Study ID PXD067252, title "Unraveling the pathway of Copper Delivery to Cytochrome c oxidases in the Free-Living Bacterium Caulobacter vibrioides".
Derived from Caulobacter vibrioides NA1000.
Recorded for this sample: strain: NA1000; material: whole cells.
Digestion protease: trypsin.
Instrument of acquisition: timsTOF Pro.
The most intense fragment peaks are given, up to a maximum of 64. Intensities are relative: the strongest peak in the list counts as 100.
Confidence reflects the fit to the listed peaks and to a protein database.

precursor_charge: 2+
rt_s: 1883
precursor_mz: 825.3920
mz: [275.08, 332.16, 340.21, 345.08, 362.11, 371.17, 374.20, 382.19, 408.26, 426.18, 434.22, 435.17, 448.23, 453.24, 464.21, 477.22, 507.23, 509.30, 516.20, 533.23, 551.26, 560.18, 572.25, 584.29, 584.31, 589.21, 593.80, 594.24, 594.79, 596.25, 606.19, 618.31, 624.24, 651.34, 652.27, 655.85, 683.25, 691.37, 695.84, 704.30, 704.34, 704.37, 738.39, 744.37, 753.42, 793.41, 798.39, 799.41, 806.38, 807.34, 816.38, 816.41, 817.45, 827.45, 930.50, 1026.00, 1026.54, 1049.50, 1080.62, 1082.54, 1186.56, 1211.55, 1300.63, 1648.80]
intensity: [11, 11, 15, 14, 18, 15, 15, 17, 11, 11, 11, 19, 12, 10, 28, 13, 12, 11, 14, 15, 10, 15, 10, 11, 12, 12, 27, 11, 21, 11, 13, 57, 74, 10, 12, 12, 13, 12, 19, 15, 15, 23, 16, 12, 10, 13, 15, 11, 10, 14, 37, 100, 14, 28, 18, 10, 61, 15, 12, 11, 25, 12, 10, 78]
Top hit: YVSNC[Carbamidomethyl]PLPTPSGAMR
Match probability: 0.90
Elemental formula: C70H112N20O22S2
Calculated monoisotopic mass: 1648.7701 Da
Precursor error: -0.4 ppm
Bonds covered: 6 of 14
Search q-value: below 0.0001
Organism: Caulobacter vibrioides
Precursor neutral mass: 1648.769 Da
Residues whose order the peaks leave open: Y1-S3, P6-L7, P8-T9, P10-S11, G12-R15
Ions assigned: 816.41 (y(8)+), 624.24 (b(5)+), 1026.54 (y(10)+), 618.31 (y(6)+), 816.38 (precursor-H2O++), 464.21 (b(4)+), 593.80 (y(11)++), 1186.56 (y(11)+), 362.11 (int. SNC[Carbamidomethyl]), 798.39 (y(8)-H2O+), 434.22 (y(4)+), 596.25 (a(5)+), 332.16 (b(3)-H2O+), 1300.63 (y(12)+)